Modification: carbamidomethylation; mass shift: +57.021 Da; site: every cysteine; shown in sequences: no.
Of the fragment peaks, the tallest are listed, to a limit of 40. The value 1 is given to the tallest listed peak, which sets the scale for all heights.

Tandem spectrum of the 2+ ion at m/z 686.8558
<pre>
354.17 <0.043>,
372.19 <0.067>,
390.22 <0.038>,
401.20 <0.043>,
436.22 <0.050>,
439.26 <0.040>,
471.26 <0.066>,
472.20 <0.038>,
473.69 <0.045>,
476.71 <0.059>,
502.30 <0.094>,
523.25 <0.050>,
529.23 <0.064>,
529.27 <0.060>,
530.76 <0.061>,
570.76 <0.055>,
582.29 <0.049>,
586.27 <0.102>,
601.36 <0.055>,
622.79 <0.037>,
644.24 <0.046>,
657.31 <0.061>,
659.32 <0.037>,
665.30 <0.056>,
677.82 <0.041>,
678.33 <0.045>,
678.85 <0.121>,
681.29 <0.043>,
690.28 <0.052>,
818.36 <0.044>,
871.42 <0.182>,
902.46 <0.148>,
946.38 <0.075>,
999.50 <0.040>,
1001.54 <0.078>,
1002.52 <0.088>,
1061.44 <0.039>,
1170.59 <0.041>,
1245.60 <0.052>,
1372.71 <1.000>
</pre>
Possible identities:
  KNEVDADVINAGK: very strong, 99%
PTMs: none
Precursor error: -1.7 ppm
Matched intensity: 57%
Bond coverage: 6 of 12
Measured neutral mass: 1371.697 Da
Termini: one end was not made by the enzyme
Annotated peaks: 502.30 y5 | 601.36 y6 | 902.46 y9 | 1001.54 y10 | 372.19 b3 | 471.26 b4 | 586.27 b5 | 657.31 b6 | 871.42 b8 | 354.17 b3-18 | 678.33 prec-17^2+ | 1372.71 prec

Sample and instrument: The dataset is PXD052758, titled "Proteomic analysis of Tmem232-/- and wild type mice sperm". Source organism: Mus musculus. The digestion used trypsin. The instrument used was timsTOF Pro. Fragment peaks have been charge-reduced to 1+ wherever their charge could be determined.